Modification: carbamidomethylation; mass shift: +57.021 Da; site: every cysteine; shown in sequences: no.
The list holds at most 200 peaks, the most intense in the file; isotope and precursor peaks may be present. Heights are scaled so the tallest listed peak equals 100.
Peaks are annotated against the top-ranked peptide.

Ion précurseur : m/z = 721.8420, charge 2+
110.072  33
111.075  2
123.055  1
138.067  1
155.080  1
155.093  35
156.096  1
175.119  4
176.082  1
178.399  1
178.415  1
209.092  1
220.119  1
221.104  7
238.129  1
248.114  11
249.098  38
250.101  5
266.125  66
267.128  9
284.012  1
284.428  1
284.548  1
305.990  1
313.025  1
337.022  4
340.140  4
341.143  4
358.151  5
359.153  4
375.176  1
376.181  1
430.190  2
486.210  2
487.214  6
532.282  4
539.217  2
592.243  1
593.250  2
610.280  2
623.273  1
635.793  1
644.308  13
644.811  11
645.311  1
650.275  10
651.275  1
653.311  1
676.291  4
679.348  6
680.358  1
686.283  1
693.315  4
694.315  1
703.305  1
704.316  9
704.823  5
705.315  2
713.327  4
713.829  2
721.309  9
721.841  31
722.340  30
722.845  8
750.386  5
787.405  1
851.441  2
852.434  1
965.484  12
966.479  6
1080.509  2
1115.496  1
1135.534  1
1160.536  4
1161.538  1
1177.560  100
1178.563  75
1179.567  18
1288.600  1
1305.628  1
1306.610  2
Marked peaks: 175.119 = y1, 532.282 = y4, 679.348 = y5, 750.386 = y6, 851.441 = y7, 965.484 = y8, 1080.509 = y9, 1177.560 = y10, 1305.628 = y11, 653.311 = y11 2+, 266.125 = b2, 592.243 = b5, 1160.536 = y10-NH3, 1288.600 = y11-NH3, 644.308 = y11-H2O 2+, 248.114 = b2-H2O, 249.098 = b2-NH3, 238.129 = a2, 713.327 = prec-NH3 2+, 721.841 = prec 2+, 341.143 = int QPD, 110.072 = H immonium, 111.075 = H immonium isotope, 250.101 = b2-NH3 isotope, 267.128 = b2 isotope, 644.811 = y11-H2O 2+ isotope, 645.311 = y11-H2O 2+ 2nd isotope, 680.358 = y5 isotope, 713.829 = prec-NH3 2+ isotope, 722.340 = prec 2+ isotope, 722.845 = prec 2+ 2nd isotope, 966.479 = y8 isotope, 1161.538 = y10-NH3 isotope, 1178.563 = y10 isotope, 1179.567 = y10 2nd isotope
Match: HQPDNTAFTQQR (confidence 99%)
Mods: none
Calculated mass: 1441.6698 Da
Mass error: -0.3 ppm
From protein: Cell cycle control protein 50B (TMEM30B, Q3MIR4)
Position in protein: 11-22
Species: Homo sapiens
Precursor neutral mass: 1441.669 Da
Order not shown by the fragments: T9-Q11

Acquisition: organism=Homo sapiens. MS/MS fragmentation: HCD.